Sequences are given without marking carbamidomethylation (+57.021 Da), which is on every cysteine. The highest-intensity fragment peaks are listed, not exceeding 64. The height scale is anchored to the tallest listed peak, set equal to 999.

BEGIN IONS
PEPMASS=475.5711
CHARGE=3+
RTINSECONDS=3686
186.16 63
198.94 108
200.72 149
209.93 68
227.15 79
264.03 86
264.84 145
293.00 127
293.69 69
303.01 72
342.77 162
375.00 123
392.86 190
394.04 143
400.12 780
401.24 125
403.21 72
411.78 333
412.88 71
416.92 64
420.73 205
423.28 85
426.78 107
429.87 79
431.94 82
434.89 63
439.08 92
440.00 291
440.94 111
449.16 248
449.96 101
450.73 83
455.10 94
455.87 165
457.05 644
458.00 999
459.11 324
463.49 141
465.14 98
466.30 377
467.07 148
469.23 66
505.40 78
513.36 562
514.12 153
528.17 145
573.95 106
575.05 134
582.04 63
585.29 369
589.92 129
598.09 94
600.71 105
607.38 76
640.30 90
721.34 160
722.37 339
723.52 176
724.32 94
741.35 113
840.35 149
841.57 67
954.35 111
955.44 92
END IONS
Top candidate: VFFDMTVGGAPAGR (confidence 0.99)
Modified residues: none
Elemental formula: C64H97N17O18S
Calculated monoisotopic mass: 1423.6918 Da
Matched intensity: 35%
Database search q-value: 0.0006
Precursor neutral mass: 1423.691 Da
Order not fixed by the main ion series: V1-F2, F3-M5, A12-R14
Explained peaks: {"200.72": "y4++", "293.00": "y7++", "303.01": "y3", "342.77": "y8++", "400.12": "y4", "401.24": "y4 iso1", "411.78": "b7-H2O++", "420.73": "b7++", "449.16": "b8++", "513.36": "b10++", "528.17": "y6", "585.29": "y7", "589.92": "y12++", "640.30": "b5", "741.35": "b6", "840.35": "b7", "954.35": "b9"}

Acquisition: The proteins had been digested by trypsin. Fragmentation | CID. MS2 resolution: low (0.5 m/z tolerance).